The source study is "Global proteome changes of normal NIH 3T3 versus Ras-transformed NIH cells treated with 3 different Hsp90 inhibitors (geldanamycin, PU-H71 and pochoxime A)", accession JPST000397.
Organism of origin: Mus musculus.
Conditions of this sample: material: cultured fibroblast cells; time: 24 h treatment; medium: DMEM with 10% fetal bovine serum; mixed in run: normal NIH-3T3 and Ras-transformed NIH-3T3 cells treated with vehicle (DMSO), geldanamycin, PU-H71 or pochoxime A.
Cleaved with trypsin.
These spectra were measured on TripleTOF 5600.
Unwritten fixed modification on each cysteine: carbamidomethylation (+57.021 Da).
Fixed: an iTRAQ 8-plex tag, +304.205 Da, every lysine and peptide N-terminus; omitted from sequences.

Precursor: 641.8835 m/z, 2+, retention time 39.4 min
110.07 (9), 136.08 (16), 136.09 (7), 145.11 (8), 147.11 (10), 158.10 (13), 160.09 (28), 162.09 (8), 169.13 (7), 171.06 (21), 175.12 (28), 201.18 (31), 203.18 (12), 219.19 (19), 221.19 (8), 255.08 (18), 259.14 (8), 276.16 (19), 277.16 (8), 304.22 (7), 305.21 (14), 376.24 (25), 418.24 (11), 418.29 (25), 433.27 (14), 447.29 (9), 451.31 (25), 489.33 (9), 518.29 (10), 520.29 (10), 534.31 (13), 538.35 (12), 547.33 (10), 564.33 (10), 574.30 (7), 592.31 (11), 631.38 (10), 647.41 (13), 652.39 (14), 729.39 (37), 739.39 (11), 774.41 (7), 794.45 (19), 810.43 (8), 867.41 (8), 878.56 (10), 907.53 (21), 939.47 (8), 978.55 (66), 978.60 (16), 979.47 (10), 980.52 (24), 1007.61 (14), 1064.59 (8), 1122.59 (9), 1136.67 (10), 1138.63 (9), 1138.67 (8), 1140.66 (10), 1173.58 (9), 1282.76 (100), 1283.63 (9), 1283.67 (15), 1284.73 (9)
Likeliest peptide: ALYLLETR (secure)
Modifications: only the fixed ones
Calculated mass: 1281.7599 Da
Precursor mass error: -5.8 ppm
Bond coverage: 7 of 7
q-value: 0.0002
Protein: Golgin subfamily A member 1 (Golga1, Q9CW79)
Protein positions: 348-355
Explained peaks: 136.08 is immonium Y | 175.12 is y1 | 259.14 is y2-NH3 | 276.16 is y2 | 305.21 is intact tag | 376.24 is b1 | 489.33 is b2 | 518.29 is y4 | 631.38 is y5 | 652.39 is b3 | 794.45 is y6 | 878.56 is b5 | 907.53 is y7 | 1007.61 is b6 | 1282.76 is precursor